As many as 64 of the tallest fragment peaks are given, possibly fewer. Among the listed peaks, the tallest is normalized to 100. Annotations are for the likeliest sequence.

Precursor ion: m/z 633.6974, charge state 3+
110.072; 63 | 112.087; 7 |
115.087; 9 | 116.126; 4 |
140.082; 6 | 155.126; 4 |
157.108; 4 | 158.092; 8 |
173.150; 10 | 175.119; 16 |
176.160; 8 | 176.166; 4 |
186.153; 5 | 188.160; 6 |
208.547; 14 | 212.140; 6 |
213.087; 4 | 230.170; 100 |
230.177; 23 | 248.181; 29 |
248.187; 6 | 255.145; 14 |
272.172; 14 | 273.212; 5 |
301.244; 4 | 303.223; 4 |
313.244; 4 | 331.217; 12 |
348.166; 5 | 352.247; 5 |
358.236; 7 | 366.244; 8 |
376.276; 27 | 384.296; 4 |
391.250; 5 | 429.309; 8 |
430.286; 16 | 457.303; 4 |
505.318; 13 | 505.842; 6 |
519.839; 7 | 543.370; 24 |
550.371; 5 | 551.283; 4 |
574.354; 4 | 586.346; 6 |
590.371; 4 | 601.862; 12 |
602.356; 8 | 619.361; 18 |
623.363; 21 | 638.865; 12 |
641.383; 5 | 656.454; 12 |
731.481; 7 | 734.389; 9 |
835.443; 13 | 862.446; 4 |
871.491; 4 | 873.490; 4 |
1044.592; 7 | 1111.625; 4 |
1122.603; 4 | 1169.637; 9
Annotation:
y1 +R: 175.119
y2 +P: 272.172
y5 +ITH: 623.363
y7 +PD: 835.443
b1 +[TMT6plex]-T: 331.217
b2 +V: 430.286
b3 +I: 543.370
b4 +I: 656.454
b9^2: 638.865
y1-H2O: 157.108
y1-NH3: 158.092
y2-NH3: 255.145
a1: 303.223
imm. H: 110.072
imm. R-NH3: 112.087
intact tag: 230.170
First choice: [TMT6plex]-TVIIHDRPDITHPR
Confidence: confident
Modified residues: a TMT 6/10/11-plex tag on the N-terminus; Chemical formula: C81[13C]4H140N25[15N]O23; Calculated monoisotopic mass: 1898.0689 Da; Mass error: +0.8 ppm; Share of listed intensity explained: 48%; Bond coverage: 8 of 13; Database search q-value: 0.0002; From protein: SAFB-like transcription modulator (SLTM, Q9NWH9); Residues: 855-868; Species: Homo sapiens

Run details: Organism of origin: Homo sapiens. The enzyme used for digestion was trypsin. Which instrument and fragmentation? Q Exactive HF and HCD.